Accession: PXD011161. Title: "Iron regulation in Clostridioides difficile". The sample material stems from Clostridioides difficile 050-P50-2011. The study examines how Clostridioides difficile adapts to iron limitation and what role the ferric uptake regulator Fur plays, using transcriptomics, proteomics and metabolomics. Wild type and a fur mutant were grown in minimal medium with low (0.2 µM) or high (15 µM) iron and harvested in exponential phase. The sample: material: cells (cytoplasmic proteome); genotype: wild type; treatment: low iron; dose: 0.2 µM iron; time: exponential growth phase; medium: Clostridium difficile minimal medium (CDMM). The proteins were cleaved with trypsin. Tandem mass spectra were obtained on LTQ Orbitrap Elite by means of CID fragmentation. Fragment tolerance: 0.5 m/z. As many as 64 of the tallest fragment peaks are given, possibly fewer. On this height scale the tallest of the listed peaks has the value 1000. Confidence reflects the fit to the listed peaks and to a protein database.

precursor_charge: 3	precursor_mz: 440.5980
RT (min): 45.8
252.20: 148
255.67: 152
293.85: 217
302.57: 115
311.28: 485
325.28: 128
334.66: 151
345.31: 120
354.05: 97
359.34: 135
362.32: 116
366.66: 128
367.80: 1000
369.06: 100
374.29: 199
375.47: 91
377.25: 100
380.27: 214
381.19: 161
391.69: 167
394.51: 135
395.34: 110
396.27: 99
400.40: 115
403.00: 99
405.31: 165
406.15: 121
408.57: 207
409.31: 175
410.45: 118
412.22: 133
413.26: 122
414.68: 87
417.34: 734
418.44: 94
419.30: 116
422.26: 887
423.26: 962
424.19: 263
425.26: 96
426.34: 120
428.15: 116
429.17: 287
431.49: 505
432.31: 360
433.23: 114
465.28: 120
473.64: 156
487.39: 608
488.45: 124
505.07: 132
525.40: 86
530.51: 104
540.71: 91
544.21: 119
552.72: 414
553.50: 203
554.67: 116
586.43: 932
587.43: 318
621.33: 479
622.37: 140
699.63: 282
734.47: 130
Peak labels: 374.29 y3 +LNK; 487.39 y4 +L; 586.43 y5 +V; 293.85 y5²⁺; 621.33 b5; 311.28 b5²⁺; 734.47 b6 +L; 367.80 b6²⁺; 417.34 b7²⁺ +V; 530.51 b9²⁺ +LL; 488.45 y4 M+1; 622.37 b5 M+1
What it could be:
- HLQNQLVLLNK: 99%
PTMs: none; Chemical formula: C59H102N18O16; Calculated monoisotopic mass: 1318.7721 Da; Mass error: +0.0 ppm; Explained intensity: 35%; Bond coverage: 5 of 10; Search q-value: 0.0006; Species: Clostridioides difficile; Residues the ladder does not order: H1-Q5, N10-K11